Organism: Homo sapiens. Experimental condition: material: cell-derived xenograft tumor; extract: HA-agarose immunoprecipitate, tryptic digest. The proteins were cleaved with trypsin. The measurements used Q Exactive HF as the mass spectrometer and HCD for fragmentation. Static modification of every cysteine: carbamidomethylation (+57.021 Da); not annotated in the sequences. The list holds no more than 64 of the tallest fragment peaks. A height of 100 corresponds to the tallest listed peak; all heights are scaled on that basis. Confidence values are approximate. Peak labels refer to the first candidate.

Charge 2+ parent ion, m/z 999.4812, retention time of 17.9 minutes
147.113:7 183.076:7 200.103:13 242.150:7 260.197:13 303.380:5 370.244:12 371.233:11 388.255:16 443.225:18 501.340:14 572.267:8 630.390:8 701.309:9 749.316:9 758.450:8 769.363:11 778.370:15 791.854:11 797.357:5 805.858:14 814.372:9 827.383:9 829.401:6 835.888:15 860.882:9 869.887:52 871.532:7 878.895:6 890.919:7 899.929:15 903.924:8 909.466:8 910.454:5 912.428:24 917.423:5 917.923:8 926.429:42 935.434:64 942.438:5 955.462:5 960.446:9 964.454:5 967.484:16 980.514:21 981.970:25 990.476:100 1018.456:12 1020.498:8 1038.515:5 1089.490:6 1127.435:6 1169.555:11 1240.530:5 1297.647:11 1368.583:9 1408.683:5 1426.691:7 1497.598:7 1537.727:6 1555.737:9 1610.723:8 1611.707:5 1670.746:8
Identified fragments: y1 = 147.113, y2 = 260.197, y3 = 388.255, y4 = 501.340, y5 = 630.390, y6 = 758.450, y7 = 871.532, y8 = 1038.515, y9 = 1169.555, y10 = 1297.647, y11 = 1426.691, y12 = 1555.737, y12^2 = 778.370, y13 = 1670.746, y13^2 = 835.888, y14^2 = 899.929, b2 = 200.103, b4 = 443.225, b5 = 572.267, b6 = 701.309, b7 = 829.401, b8 = 960.446, b9 = 1127.435, b10 = 1240.530, b11 = 1368.583, b12^2 = 749.316, b13^2 = 805.858, b14^2 = 869.887, b15^2 = 926.429, y3-H2O = 370.244, y3-NH3 = 371.233, y8-H2O = 1020.498, y11-H2O = 1408.683, y12-H2O = 1537.727, y12-H2O^2 = 769.363, y14-H2O^2 = 890.919, b2-NH3 = 183.076, b8-H2O = 942.438, b14-H2O^2 = 860.882, b15-H2O^2 = 917.423, b15-NH3^2 = 917.923, prec-H2O^2 = 990.476, int. IQ = 242.150
Putative IDs: {"AQKDEEKMEIQEIQLK with a calcium ion in place of two protons (+37.947 Da) (unlocalised)": "strong"}